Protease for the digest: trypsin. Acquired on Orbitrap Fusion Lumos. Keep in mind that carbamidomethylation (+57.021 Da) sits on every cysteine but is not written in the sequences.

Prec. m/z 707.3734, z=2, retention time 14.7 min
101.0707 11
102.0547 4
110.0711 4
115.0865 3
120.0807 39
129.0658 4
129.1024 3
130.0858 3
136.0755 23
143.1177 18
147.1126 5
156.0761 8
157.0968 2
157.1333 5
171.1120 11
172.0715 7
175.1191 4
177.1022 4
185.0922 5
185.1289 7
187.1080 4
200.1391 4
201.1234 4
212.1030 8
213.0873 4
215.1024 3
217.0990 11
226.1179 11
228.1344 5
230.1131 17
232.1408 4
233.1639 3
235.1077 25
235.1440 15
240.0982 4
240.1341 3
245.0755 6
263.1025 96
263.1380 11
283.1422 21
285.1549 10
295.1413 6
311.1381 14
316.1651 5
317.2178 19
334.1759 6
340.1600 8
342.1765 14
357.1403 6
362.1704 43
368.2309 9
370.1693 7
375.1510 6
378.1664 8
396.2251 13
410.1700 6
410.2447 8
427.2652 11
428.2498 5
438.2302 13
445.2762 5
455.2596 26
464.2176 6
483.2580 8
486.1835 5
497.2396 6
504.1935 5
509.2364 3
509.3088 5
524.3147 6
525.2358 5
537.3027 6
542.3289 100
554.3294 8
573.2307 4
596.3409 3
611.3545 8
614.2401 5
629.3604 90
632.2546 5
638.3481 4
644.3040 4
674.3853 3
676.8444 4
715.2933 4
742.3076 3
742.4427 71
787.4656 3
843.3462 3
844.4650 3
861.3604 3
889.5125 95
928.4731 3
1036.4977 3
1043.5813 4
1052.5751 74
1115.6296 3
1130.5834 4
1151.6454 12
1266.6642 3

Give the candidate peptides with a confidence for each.
FDVYFISPQGLK
Certainty: 99%

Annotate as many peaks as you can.
542.3289 y5+ | 263.1025 b2+ | 889.5125 y8+ | 629.3604 y6+ | 1052.5751 y9+ | 742.4427 y7+ | 362.1704 b3+ | 120.0807 F immonium | 235.1077 a2+ | 136.0755 Y immonium | 283.1422 int PQG | 317.2178 y3+ | 143.1177 int GL-CO | 235.1440 int VY-CO | 311.1381 int YF | 396.2251 int PQGL | 1151.6454 y10+ | 263.1380 int VY | 171.1120 int GL | 101.0707 Q immonium | 427.2652 y4-H2O+ | 226.1179 int PQ | 378.1664 int DVY | 611.3545 y6-H2O+ | 370.1693 int SPQG | 497.2396 a4+ | 334.1759 a3+ | 445.2762 y4+ | 147.1126 y1+ | 525.2358 b4+ | 185.0922 int SP | 428.2498 y4-NH3+ | 187.1080 int DV-CO | 201.1234 int IS | 130.0858 y1-NH3+ | 1266.6642 y11+ | 129.1024 y1-H2O+ | 215.1024 int DV | 157.0968 int SP-CO

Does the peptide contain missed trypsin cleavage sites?
There are none.

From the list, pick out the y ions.
y1, y3, y4, y5, y6, y7, y8, y9, y10 and y11.

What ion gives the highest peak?
The ion y5+ gives the peak at m/z 542.3289; it corresponds to the last 5 residues (PQGLK), charge 1+.

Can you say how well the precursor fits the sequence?
Taking 707.3743 as the calculated m/z, the error equals -1.2 ppm.